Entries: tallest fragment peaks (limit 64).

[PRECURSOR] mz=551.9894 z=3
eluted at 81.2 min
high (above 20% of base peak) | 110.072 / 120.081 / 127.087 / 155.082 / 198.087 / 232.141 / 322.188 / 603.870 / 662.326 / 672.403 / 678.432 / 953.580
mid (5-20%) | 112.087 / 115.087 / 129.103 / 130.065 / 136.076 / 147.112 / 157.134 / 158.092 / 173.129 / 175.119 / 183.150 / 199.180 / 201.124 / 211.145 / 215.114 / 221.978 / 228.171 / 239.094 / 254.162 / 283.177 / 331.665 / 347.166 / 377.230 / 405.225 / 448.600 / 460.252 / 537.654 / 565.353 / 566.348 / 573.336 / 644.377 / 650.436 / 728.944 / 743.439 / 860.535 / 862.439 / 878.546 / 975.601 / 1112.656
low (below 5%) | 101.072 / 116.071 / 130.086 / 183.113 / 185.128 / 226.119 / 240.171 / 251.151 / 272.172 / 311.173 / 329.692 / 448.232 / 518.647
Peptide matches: {"[+43.0058]-GPLHPRPLVALLDGR": 0.99}
Elemental formula: C74H124N24O19 | Error: -0.7 ppm | Cleavages seen: 12 of 14 | Precursor neutral mass: 1652.946 Da | Order not fixed by the main ion series: P5-R6, P7-L8
Peak annotations: H immonium (110.072), R-17 immonium (112.087), AL-28 internal (157.134), y_1-17 (158.092), y_1 (175.119), PL-28 internal (183.150), AL internal (185.128), b_2 (198.087), PL internal (211.145), y_2-17 (215.114), y_2 (232.141), LH internal (251.151), PR internal (254.162), a_3 (283.177), b_3 (311.173), y_3 (347.166), b_4 (448.232), y_12^3 (448.600), y_4 (460.252), y_14^3 (518.647), y_5 (573.336), y_11^2 (603.870), y_6 (644.377), y_12^2 (672.403), y_13^2 (728.944), y_7 (743.439), y_9 (953.580)

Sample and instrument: The sample analysed here came from Homo sapiens. Sample conditions: material: colon tissue; method: LC-MS/MS, Q Exactive HF. Which fragmentation method? HCD.